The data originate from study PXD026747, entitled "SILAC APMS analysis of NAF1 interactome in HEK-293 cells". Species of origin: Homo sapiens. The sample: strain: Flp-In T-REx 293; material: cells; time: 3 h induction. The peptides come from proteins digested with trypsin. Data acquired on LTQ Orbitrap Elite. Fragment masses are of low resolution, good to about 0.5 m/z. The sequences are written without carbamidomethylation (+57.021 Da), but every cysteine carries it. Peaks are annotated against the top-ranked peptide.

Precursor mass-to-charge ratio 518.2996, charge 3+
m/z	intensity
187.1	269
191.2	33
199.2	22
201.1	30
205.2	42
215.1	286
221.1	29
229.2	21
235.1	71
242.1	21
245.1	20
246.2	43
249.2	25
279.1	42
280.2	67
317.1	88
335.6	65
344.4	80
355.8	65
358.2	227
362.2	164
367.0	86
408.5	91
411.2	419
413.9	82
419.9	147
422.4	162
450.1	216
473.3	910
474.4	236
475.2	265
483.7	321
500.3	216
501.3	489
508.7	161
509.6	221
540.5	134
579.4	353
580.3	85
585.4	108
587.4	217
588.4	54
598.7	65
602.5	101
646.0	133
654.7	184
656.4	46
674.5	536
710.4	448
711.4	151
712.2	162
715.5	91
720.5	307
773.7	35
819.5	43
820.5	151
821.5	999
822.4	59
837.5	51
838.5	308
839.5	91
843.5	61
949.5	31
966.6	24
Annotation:
579.4: y5
710.4: y6
355.8: y6²⁺
838.5: y7
419.9: y7²⁺
966.6: y8
483.7: y8²⁺
540.5: y9²⁺
654.7: y11²⁺
720.5: y12²⁺
587.4: b5
715.5: b6
358.2: b6²⁺
843.5: b7
422.4: b7²⁺
949.5: y8-NH3
229.2: b2-NH3
580.3: y5 isotope
588.4: b5 isotope
711.4: y6 isotope
839.5: y7 isotope
Plausible peptides:
- IK[Label:2H(4)]DLLQQMEEGLK[Label:2H(4)]: almost certain, 99%
Monoisotopic mass: 1551.8782 Da; Precursor error: -0.8 ppm; Bonds covered: 7 of 12; Taxon: Homo sapiens; Neutral mass: 1551.877 Da; Residues whose order the peaks leave open: D3-L4, E9-K13